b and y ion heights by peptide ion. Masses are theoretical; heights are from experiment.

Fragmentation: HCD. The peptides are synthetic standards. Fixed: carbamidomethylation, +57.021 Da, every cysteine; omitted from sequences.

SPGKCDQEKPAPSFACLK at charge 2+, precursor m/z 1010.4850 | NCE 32
185.092 25 b2
260.197 16 y2
370.208 21 b4
420.228 34 y3
491.265 21 y4
530.239 9 b5
638.333 18 y5
645.266 29 b6
765.356 11 b14++
773.325 21 b7
822.418 68 y7
889.932 9 y15++
893.455 11 y8
902.367 16 b8
918.443 27 y16++
937.432 15 b17++
990.508 100 y9
1030.462 38 b9
1118.603 25 y10
1198.552 18 b11
1375.704 12 y12
1490.731 11 y13
1650.761 11 y14

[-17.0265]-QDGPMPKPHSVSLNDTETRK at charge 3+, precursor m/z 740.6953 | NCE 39
147.113 41 y1
227.066 18 b2
284.088 5 b3
381.140 100 b4
404.262 52 y3
486.224 33 b9++
512.181 10 b5
529.740 21 b10++
533.304 22 y4
634.352 67 y5
693.852 11 y12++
742.379 14 y13++
749.379 28 y6
834.381 15 b8
863.422 47 y7
971.440 10 b9
976.506 22 y8
1063.538 59 y9
1162.606 18 y10
1249.638 31 y11
1483.750 7 y13

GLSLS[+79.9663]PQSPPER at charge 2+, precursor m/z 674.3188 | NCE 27
171.113 12 b2
175.119 23 y1
258.145 24 b3
401.214 8 y3
405.709 13 y7++
498.267 100 y4
545.750 5 y9++
585.299 36 y5
589.266 13 y10++
645.808 6 y11++
713.358 13 y6
810.410 78 y7
850.371 5 b8
977.409 23 y8
1090.493 5 y9
1177.525 7 y10

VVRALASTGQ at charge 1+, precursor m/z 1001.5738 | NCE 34
147.076 21 y1
199.144 35 b2
204.098 27 y2
305.146 21 y3
355.245 100 b3
392.178 19 y4
426.282 31 b4
463.215 19 y5
539.366 23 b5
576.299 15 y6
610.404 29 b6
647.336 8 y7
697.436 15 b7
798.483 17 b8
803.437 19 y8
855.505 50 b9
902.505 6 y9

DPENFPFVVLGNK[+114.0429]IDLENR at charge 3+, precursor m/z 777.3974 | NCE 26
175.119 2 y1
213.087 13 b2
289.162 9 y2
342.130 18 b3
418.204 7 y3
456.173 23 b4
501.272 5 y7++
531.289 10 y4
558.294 7 y8++
586.805 14 y9++
603.241 39 b5
643.347 17 y10++
646.315 28 y5
692.881 10 y11++
700.294 1 b6
742.415 6 y12++
759.400 28 y6
786.396 4 b13++
815.949 5 y13++
847.362 5 b7
864.476 100 y14++
900.452 2 b15++
938.010 35 y15++
946.430 13 b8
995.031 22 y16++
1001.537 5 y7
1045.499 11 b9
1059.553 10 y17++
1115.580 7 y8
1158.583 4 b10
1172.602 27 y9
1215.604 1 b11
1285.686 13 y10
1329.647 1 b12
1384.754 6 y11
1483.823 2 y12

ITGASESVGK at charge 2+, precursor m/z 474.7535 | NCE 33
147.113 8 y1
204.134 20 y2
215.139 25 b2
272.160 2 b3
303.203 17 y3
339.177 1 y7++
390.235 25 y4
418.211 3 y9++
519.277 9 y5
606.309 25 y6
677.346 15 y7
734.368 100 y8
835.416 76 y9

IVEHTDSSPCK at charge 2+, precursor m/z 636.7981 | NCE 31
147.113 30 y1
213.160 59 b2
342.202 6 b3
466.201 70 y8++
479.261 18 b4
530.722 73 y9++
580.256 57 y10++
693.287 30 y6
794.335 76 y7
869.400 10 b8
931.394 68 y8
1060.436 100 y9
1126.483 11 b10
1159.505 14 y10

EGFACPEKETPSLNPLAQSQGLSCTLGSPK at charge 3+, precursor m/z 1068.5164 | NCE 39
147.113 18 y1
187.071 22 b2
244.166 100 y2
331.198 37 y3
334.140 44 b3
388.219 39 y4
405.177 20 b4
501.303 25 y5
510.263 3 y10++
565.208 14 b5
602.351 22 y6
623.774 2 b11++
662.260 2 b6
667.290 3 b12++
762.381 22 y7
780.854 2 b14++
791.303 6 b7
822.425 1 y16++
829.380 4 b15++
849.413 39 y8
919.398 6 b8
962.498 10 y9
1019.519 37 y10
1048.440 11 b9
1121.526 5 b21++
1147.578 9 y11
1149.488 21 b10
1234.610 24 y12
1246.541 2 b11
1333.573 3 b12
1362.668 8 y13
1433.705 12 y14
1435.705 3 y27++
1446.657 3 b13
1560.700 8 b14
1643.842 4 y16

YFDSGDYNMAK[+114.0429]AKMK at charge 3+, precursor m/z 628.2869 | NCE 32
147.113 77 y1
278.153 52 y2
311.139 29 b2
406.248 30 y3
477.285 57 y4
518.276 21 y8++
599.807 30 y9++
657.321 19 y10++
685.831 26 y11++
719.423 39 y5
729.347 69 y12++
786.861 100 y13++
790.460 77 y6
860.395 50 y14++
921.501 54 y7
1035.544 61 y8
1198.607 17 y9

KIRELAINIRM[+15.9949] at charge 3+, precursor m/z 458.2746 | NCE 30
166.053 9 y1
218.123 1 y3++
264.169 2 b4++
275.144 3 y4++
320.711 9 b5++
322.154 11 y2
331.686 8 y5++
356.229 36 b6++
398.287 1 b3
412.771 23 b7++
435.238 24 y3
469.793 8 b8++
526.335 3 b9++
527.330 3 b4
549.281 100 y4
566.319 13 y9++
604.385 4 b10++
622.861 44 y10++
640.414 7 b5
662.365 29 y5
711.451 44 b6
733.403 8 y6
824.535 5 b7
938.578 3 b8

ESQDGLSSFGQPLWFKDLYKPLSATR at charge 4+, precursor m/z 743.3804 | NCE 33
175.119 7 y1
217.082 3 b2
276.167 5 y2
322.690 14 y6++
345.140 2 b3
347.204 3 y3
386.737 5 y7++
434.236 15 y4
460.167 1 b4
517.189 2 b5
524.811 3 y9++
547.320 8 y5
582.325 5 y10++
612.345 10 y15+++
630.273 3 b6
644.373 100 y6
646.372 15 y11++
674.039 2 y17+++
719.906 14 y12++
723.061 3 y18+++
752.072 2 y19+++
772.468 19 y7
781.083 5 y20+++
812.946 21 y13++
869.488 7 y14++
918.014 71 y15++
935.531 16 y8
982.044 1 y16++
1010.554 13 y17++
1048.615 10 y9
1084.089 6 y18++
1127.605 3 y19++
1163.642 18 y10
1171.121 6 y20++
1291.737 9 y11
1438.805 8 y12
1624.885 3 y13
1835.021 1 y15

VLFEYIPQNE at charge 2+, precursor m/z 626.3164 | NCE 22
148.060 3 y1
213.160 8 b2
262.103 13 y2
487.215 100 y4
489.271 4 b4
600.299 11 y5
652.334 33 b5
763.362 4 y6
765.418 49 b6
990.529 6 b8
1039.473 4 y8